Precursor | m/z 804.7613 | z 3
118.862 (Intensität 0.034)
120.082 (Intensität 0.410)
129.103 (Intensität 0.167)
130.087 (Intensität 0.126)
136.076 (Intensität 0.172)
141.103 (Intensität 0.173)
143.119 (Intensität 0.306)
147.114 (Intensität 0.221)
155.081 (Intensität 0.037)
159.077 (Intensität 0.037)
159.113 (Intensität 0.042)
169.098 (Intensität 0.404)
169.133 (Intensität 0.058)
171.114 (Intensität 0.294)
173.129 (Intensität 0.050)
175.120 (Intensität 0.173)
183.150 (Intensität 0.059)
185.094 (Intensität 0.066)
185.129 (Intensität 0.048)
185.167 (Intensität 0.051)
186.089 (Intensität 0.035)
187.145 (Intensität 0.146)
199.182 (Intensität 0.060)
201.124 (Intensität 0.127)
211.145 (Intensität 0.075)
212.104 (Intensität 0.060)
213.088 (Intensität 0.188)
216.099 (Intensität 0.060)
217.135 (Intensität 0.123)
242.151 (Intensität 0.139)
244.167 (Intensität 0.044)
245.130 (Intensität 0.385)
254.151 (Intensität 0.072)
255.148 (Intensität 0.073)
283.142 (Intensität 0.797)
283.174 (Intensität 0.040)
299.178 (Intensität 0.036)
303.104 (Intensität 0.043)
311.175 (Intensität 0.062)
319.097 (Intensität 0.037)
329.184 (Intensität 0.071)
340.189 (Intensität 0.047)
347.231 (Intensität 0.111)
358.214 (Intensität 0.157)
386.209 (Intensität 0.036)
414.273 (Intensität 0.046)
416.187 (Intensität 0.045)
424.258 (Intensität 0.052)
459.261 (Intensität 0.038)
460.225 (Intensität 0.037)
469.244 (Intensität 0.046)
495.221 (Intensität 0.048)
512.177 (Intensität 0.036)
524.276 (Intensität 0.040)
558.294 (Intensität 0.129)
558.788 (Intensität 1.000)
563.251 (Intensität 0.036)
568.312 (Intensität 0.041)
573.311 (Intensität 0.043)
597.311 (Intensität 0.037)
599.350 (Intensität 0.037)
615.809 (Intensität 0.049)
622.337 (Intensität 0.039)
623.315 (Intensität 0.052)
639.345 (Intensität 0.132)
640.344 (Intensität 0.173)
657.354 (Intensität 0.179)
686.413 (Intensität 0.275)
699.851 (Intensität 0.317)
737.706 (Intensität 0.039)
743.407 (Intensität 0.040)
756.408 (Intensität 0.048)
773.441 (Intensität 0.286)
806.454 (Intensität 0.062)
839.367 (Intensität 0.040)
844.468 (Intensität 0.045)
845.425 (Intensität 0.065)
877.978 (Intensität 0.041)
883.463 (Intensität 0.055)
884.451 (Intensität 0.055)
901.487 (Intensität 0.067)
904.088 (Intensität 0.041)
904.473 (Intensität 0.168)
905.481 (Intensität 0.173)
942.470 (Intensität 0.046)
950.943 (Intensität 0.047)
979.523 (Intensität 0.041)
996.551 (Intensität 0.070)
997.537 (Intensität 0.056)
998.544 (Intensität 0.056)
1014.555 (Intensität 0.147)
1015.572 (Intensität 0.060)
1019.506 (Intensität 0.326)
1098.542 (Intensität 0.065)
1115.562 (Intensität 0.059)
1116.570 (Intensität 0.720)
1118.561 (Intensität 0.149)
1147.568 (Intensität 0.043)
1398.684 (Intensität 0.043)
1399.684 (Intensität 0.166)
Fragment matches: 147.114 = y1 +K; 347.231 = y3 +SI; 686.413 = y6 +PLE; 773.441 = y7 +S; 904.473 = y8 +M; 1019.506 = y9 +N(+0.98); 1116.570 = y10 +P; 558.788 = y10^2; 615.809 = y11^2 +N; 1398.684 = y13 +PA; 699.851 = y13^2; 171.114 = b2 +AV; 242.151 = b3 +A; 329.184 = b4 +S; 657.354 = b7 +LNT; 901.487 = b9 +PF; 1014.555 = b10 +I; 129.103 = y1-H2O; 130.087 = y1-NH3; 756.408 = y7-NH3; 1098.542 = y10-H2O; 311.175 = b4-H2O; 424.258 = b5-H2O; 639.345 = b7-H2O; 883.463 = b9-H2O; 884.451 = b9-NH3; 996.551 = b10-H2O; 997.537 = b10-NH3; 143.119 = a2; 141.103 = internal-PA-CO; 159.077 = internal-AS; 169.098 = internal-PA; 173.129 = internal-SL-CO; 183.150 = internal-IP-CO; 185.094 = internal-SP; 186.089 = internal-AN; 201.124 = internal-SL; 211.145 = internal-IP; 212.104 = internal-NP; 213.088 = internal-PN(+0.98); 216.099 = internal-NT; 217.135 = internal-PF-CO; 245.130 = internal-PF; 283.142 = internal-PAN; 340.189 = internal-PLE; 358.214 = internal-PFI; 459.261 = internal-TPFI; 460.225 = internal-NTPF; 495.221 = internal-PANPN(+0.98); 120.082 = Imm-F; 905.481 = y8 M+1; 998.544 = b10-NH3 M+1
Candidate: AVASLNTPFIPANPN(+0.98)MSPLESIK
Certainty: 0.99
Not ruled out: n/a
Error: +8.9 ppm; Share of listed intensity explained: 76%; Protein match: Bifunctional epoxide hydrolase 2 (EPHX2, P34913); Organism: Homo sapiens; Neutral mass: 2411.262 Da; Order not shown by the fragments: A1-V2, L5-T7, P8-F9, P11-A12, P18-E20, S21-I22

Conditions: Species sampled: Homo sapiens. The sample: method: Q Exactive, LC-MS/MS. Digested with trypsin. Peptide fragmentation: HCD.